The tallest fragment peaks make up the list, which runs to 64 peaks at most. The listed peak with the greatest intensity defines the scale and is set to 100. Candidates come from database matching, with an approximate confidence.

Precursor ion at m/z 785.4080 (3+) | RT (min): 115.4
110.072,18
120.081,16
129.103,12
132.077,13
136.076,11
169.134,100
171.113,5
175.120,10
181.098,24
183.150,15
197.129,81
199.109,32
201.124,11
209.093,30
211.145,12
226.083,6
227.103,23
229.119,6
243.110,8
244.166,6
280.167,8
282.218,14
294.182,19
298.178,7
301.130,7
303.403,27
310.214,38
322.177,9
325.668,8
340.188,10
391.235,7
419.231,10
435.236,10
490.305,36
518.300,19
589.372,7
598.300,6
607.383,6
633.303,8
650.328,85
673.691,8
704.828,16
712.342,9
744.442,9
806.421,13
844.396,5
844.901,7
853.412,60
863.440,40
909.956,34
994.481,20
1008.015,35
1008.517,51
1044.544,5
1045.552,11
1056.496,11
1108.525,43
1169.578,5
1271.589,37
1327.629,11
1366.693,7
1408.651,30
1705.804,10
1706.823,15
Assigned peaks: 175.120 [y1 +R] | 650.328 [y5] | 325.668 [y5^2+] | 806.421 [y7 +GV] | 863.440 [y8 +G] | 994.481 [y9 +M] | 1108.525 [y10 +N] | 1271.589 [y11 +Y] | 1408.651 [y12 +H] | 704.828 [y12^2+] | 1705.804 [y15 +PTV] | 853.412 [y15^2+] | 909.956 [y16^2+ +L] | 1008.015 [y18^2+ +PV] | 227.103 [b2 +EP] | 340.188 [b3 +I] | 633.303 [y5-17] | 844.901 [y15-17^2+] | 209.093 [b2-18] | 322.177 [b3-18] | 419.231 [b4-18] | 518.300 [b5-18] | 199.109 [a2] | 169.134 [int. PV-28] | 183.150 [int. PI-28] | 197.129 [int. PV] | 201.124 [int. TV] | 211.145 [int. PI] | 280.167 [int. PTV-18] | 298.178 [int. PTV] | 301.130 [int. HY] | 310.214 [int. IPV] | 435.236 [int. PTVH] | 598.300 [int. PTVHY] | 607.383 [int. PVLPTV] | 712.342 [int. PTVHYN] | 110.072 [imm(H)] | 136.076 [imm(Y)] | 1008.517 [y18^2+ isotope]
Sequence: EPIPVLPTVHYNMGGVPTNYR
Conf.: confident
Not ruled out: none close
Formula: C107H164N28O30S; Protein's organism: Drosophila melanogaster; Precursor neutral mass: 2353.202 Da

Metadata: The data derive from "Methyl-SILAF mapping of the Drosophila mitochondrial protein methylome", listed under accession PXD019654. organism=Drosophila melanogaster. Enzyme: trypsin. Dissociation method: HCD.